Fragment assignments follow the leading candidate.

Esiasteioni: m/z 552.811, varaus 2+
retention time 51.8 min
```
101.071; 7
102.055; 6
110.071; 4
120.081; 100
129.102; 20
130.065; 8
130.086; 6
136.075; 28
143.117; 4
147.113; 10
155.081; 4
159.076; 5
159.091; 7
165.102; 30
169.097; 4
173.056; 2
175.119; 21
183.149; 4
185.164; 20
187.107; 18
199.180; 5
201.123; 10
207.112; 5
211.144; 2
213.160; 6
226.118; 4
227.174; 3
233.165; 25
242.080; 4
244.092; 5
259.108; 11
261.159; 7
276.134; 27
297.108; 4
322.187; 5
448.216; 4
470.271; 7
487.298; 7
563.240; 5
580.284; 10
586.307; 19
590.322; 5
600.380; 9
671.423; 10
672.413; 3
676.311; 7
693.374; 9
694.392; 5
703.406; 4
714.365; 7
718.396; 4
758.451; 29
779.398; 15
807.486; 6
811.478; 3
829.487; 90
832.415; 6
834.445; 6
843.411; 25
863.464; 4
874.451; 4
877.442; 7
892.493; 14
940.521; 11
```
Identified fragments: 101.071 = immonium Q | 120.081 = immonium F | 159.076 = int. AS | 175.119 = y1 | 259.108 = b2-NH3 | 276.134 = b2 | 470.271 = y4-NH3 | 487.298 = y4 | 600.380 = y5 | 671.423 = y6 | 758.451 = y7 | 811.478 = y8-H2O | 829.487 = y8 | 940.521 = y9-NH3
Proposed sequence: FQASALNVVR
Posterior probability: 99%
Also possible: none in contention
Molecular formula: C49H81N15O14; Intensity explained: 44%; Bonds covered: 6 of 9; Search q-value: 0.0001; Protein's organism: Vibrio cholerae; Precursor neutral mass: 1103.607 Da

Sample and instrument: The biological material was derived from Vibrio cholerae O1 biovar El Tor str. N16961. Digested with trypsin. Fragmentation by HCD; spectra measured on Q Exactive Plus.